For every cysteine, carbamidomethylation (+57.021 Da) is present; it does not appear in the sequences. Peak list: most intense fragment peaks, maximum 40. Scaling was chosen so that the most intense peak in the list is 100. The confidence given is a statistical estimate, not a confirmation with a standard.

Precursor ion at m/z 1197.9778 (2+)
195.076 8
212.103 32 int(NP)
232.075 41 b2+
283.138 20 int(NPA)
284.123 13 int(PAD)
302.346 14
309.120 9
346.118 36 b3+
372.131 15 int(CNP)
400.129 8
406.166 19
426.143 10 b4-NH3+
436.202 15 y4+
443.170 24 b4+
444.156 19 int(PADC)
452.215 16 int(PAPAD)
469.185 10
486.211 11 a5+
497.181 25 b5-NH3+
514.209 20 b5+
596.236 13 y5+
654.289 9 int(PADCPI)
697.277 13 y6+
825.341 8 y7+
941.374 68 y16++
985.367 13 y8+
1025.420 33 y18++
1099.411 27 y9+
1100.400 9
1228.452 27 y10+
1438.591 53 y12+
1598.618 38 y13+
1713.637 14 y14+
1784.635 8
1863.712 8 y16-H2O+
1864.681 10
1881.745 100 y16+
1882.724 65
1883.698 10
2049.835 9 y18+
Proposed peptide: ACNPAPADCPIENCQTCSSDK
Probability correct: 0.99
Alternative assignments: -
PTMs: only the fixed ones; Precursor error: +2.7 ppm; Backbone bonds with an ion: 14 of 20; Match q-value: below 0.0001; Precursor neutral mass: 2393.941 Da; Stretches of unproven order: A1-C2, P6-A7, P10-I11, S18-K21

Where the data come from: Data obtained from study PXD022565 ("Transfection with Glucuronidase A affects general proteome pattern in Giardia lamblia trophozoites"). Source species: Giardia duodenalis assemblage B. Recorded for this sample: strain: WBC6; material: trophozoites; genotype: wild type (untransfected); medium: modified TYI-S-33. Digested with trypsin. Setup: Q Exactive HF, HCD.